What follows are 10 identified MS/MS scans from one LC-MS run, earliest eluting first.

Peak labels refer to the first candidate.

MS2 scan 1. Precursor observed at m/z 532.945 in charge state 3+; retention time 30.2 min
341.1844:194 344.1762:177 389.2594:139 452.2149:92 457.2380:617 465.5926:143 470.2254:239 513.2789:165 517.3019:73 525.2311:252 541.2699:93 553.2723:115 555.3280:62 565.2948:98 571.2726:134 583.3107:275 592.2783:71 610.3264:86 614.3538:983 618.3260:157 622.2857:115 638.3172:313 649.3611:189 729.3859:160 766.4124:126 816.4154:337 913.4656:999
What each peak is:
| m/z | ion |
|---|---|
| 341.1844 | internal-PAAT |
| 457.2380 | y8++ |
| 517.3019 | y4+ |
| 525.2311 | internal-PSDPQ |
| 565.2948 | b6-H2O+ |
| 583.3107 | b6+ |
| 614.3538 | y5+ |
| 618.3260 | y12-H2O++ |
| 638.3172 | internal-PSDPQL |
| 729.3859 | y6+ |
| 816.4154 | y7+ |
| 913.4656 | y8+ |
Plausible peptides:
1. TEIPAATPSDPQLKE: 99%
Modified residues: none | Bond coverage: 6 of 14 | Taxon: Arabidopsis thaliana

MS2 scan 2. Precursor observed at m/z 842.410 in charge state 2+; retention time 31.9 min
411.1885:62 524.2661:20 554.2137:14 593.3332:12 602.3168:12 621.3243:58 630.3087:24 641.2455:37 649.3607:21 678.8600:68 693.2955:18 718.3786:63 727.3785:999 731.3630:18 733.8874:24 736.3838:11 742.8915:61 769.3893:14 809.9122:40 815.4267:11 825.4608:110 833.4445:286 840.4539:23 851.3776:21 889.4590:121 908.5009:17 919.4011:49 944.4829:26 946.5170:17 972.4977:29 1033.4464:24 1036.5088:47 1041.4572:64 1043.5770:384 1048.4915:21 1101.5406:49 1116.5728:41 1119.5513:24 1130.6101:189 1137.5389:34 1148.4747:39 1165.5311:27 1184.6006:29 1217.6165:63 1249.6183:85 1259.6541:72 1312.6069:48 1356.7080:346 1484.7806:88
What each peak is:
| m/z | ion |
|---|---|
| 411.1885 | internal-PPES |
| 554.2137 | b5+ |
| 621.3243 | y13-H2O++ |
| 641.2455 | b6+ |
| 649.3607 | y7+ |
| 678.8600 | y14++ |
| 718.3786 | y8-H2O+ |
| 727.3785 | y15++ |
| 736.3838 | y8+ |
| 815.4267 | y9-H2O+ |
| 833.4445 | y9+ |
| 851.3776 | b8+ |
| 946.5170 | y10+ |
| 1043.5770 | y11+ |
| 1130.6101 | y12+ |
| 1259.6541 | y13+ |
| 1356.7080 | y14+ |
Plausible peptides:
1. DDPPESPLPSSSSALGK: 99%
Modified residues: none | Bond coverage: 9 of 16 | Taxon: Arabidopsis thaliana
Further peaks fit a co-eluting peptide: AQPGLTATNVNVDEVR (2+), giving y8+ 944.4829, y10+ 1116.5728, y11+ 1217.6165, y14+ 1484.7806

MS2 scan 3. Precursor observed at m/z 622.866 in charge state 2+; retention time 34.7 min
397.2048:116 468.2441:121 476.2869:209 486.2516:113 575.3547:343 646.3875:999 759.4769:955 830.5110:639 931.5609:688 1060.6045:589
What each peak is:
| m/z | ion |
|---|---|
| 397.2048 | b4-H2O+ |
| 468.2441 | b5-H2O+ |
| 476.2869 | y4+ |
| 486.2516 | b5+ |
| 575.3547 | y5+ |
| 646.3875 | y6+ |
| 759.4769 | y7+ |
| 830.5110 | y8+ |
| 931.5609 | y9+ |
| 1060.6045 | y10+ |
Plausible peptides:
1. LAETAIAVTLSR: 99%
Modified residues: none | Bond coverage: 7 of 11

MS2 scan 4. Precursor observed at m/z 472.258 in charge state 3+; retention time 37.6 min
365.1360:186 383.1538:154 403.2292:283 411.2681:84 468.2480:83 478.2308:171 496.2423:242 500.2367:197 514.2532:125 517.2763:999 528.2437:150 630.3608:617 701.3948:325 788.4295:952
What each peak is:
| m/z | ion |
|---|---|
| 383.1538 | b4-H2O+ |
| 403.2292 | y3+ |
| 496.2423 | b5-H2O+ |
| 514.2532 | b5+ |
| 517.2763 | y4+ |
| 630.3608 | y5+ |
| 701.3948 | y6+ |
| 788.4295 | y7+ |
Plausible peptides:
1. ESPSLISALNVER: 99%
Modified residues: none | Bond coverage: 6 of 12

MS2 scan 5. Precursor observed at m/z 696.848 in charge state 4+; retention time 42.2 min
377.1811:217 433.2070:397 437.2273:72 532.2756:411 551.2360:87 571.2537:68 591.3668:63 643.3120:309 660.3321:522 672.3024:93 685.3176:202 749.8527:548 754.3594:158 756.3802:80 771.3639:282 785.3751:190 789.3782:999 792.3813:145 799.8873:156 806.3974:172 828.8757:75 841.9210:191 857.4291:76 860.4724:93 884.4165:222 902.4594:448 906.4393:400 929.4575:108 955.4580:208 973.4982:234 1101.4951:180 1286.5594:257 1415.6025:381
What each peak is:
| m/z | ion |
|---|---|
| 433.2070 | y4+ |
| 532.2756 | y5+ |
| 643.3120 | y6-NH3+ |
| 660.3321 | y6+ |
| 749.8527 | b14++ |
| 771.3639 | y7-H2O+ |
| 789.3782 | y7+ |
| 806.3974 | b15++ |
| 841.9210 | b16++ |
| 902.4594 | y8+ |
| 906.4393 | b17++ |
| 973.4982 | y9+ |
Plausible peptides:
1. LLGIEDADTPSRDDLAEALEQVNDGK: 90%
Modified residues: none | Bond coverage: 9 of 25

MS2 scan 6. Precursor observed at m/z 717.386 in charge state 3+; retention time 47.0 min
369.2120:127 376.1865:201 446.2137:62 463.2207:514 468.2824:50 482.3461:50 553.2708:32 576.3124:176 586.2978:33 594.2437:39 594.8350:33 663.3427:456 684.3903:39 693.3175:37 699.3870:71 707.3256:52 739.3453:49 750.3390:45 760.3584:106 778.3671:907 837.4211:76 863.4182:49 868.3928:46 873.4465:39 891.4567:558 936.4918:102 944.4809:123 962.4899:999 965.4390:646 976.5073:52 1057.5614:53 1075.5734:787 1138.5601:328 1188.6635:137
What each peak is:
| m/z | ion |
|---|---|
| 376.1865 | y4+ |
| 463.2207 | y5+ |
| 576.3124 | y6+ |
| 594.8350 | y12++ |
| 663.3427 | y7+ |
| 684.3903 | b7+ |
| 760.3584 | y8-H2O+ |
| 778.3671 | y8+ |
| 873.4465 | y9-H2O+ |
| 891.4567 | y9+ |
| 944.4809 | b9-H2O+ |
| 962.4899 | b9+ |
| 1057.5614 | b10-H2O+ |
| 1075.5734 | b10+ |
| 1188.6635 | b11+ |
Plausible peptides:
1. LVGLVSDYDLLALDSISGSGR: 99%
Modified residues: none | Bond coverage: 10 of 20

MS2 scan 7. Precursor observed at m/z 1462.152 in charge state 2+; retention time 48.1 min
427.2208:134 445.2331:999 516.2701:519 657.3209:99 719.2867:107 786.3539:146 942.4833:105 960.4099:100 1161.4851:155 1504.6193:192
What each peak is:
| m/z | ion |
|---|---|
| 427.2208 | y4-H2O+ |
| 445.2331 | y4+ |
| 516.2701 | y5+ |
| 657.3209 | b6+ |
| 786.3539 | b7+ |
| 942.4833 | y9+ |
| 960.4099 | b9+ |
| 1161.4851 | b11+ |
| 1504.6193 | b14+ |
Plausible peptides:
1. DLLDEAESSNSEDVFESNPTEVAPSLE: 90%
Modified residues: none | Bond coverage: 8 of 26

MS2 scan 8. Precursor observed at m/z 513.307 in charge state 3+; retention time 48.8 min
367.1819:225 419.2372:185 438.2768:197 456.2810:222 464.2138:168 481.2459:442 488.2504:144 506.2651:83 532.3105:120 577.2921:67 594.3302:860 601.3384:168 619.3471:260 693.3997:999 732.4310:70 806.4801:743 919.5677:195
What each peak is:
| m/z | ion |
|---|---|
| 438.2768 | b5-H2O+ |
| 456.2810 | b5+ |
| 464.2138 | y4-NH3+ |
| 481.2459 | y4+ |
| 577.2921 | y5-NH3+ |
| 594.3302 | y5+ |
| 601.3384 | b6-H2O+ |
| 619.3471 | b6+ |
| 693.3997 | y6+ |
| 732.4310 | b7+ |
| 806.4801 | y7+ |
| 919.5677 | y8+ |
Plausible peptides:
1. SLIAAYLLVLNGYK: 90%
Modified residues: none | Bond coverage: 6 of 13 | Taxon: Arabidopsis thaliana

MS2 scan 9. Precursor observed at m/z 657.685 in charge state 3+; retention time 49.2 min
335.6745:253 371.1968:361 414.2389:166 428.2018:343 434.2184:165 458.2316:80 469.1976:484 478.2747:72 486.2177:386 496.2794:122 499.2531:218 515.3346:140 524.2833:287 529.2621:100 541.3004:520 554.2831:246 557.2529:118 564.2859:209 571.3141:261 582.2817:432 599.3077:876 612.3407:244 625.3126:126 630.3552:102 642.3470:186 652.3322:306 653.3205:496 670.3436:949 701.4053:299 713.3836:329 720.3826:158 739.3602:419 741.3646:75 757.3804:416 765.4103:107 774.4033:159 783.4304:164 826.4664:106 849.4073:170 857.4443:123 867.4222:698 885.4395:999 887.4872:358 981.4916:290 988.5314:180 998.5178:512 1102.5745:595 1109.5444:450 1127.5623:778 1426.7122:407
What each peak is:
| m/z | ion |
|---|---|
| 371.1968 | b3+ |
| 414.2389 | y4-H2O+ |
| 469.1976 | b4-NH3+ |
| 486.2177 | b4+ |
| 571.3141 | a5+ |
| 582.2817 | b5-NH3+ |
| 599.3077 | b5+ |
| 642.3470 | a6+ |
| 652.3322 | b6-H2O+ |
| 653.3205 | b6-NH3+ |
| 670.3436 | b6+ |
| 713.3836 | y7-H2O+ |
| 739.3602 | b7-H2O+ |
| 757.3804 | b7+ |
| 826.4664 | y8-H2O+ |
| 857.4443 | a8+ |
| 867.4222 | b8-H2O+ |
| 885.4395 | b8+ |
| 981.4916 | b9-NH3+ |
| 998.5178 | b9+ |
| 1109.5444 | b10-H2O+ |
| 1127.5623 | b10+ |
| 1426.7122 | b13+ |
Plausible peptides:
1. QLEDIASQLELGEIQLAT: 99%
Modified residues: none | Bond coverage: 9 of 17 | Taxon: Arabidopsis thaliana

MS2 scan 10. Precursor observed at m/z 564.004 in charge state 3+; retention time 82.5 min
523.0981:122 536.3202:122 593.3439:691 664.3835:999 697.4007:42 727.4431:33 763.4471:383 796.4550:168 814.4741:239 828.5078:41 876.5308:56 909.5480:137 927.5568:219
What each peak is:
| m/z | ion |
|---|---|
| 536.3202 | y4+ |
| 593.3439 | y5+ |
| 664.3835 | y6+ |
| 727.4431 | b7+ |
| 763.4471 | y7+ |
| 796.4550 | b8-H2O+ |
| 814.4741 | b8+ |
| 876.5308 | y8+ |
| 909.5480 | b9-H2O+ |
| 927.5568 | b9+ |
Plausible peptides:
1. VKTVIDASLVAGFTIR: 90%
Modified residues: none | Bond coverage: 6 of 15 | Taxon: Arabidopsis thaliana

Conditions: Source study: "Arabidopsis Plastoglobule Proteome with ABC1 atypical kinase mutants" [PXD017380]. Species: Arabidopsis thaliana. The study asks how loss of ABC1 atypical kinases changes the protein composition of chloroplast plastoglobules and thylakoids in Arabidopsis. Wild type and null mutants abc1k1, abc1k3 and abc1k6 were grown on soil, and plastoglobule and thylakoid proteins were separated on two gels (biological replicates). Each lane was cut into gel slices and analysed by label-free LC-MS/MS. Experimental condition: strain: Col-0; time: 2.5 weeks growth; medium: soil, 16 hour photoperiod. Proteins were subjected to digestion with trypsin. MS/MS acquired on Q Exactive.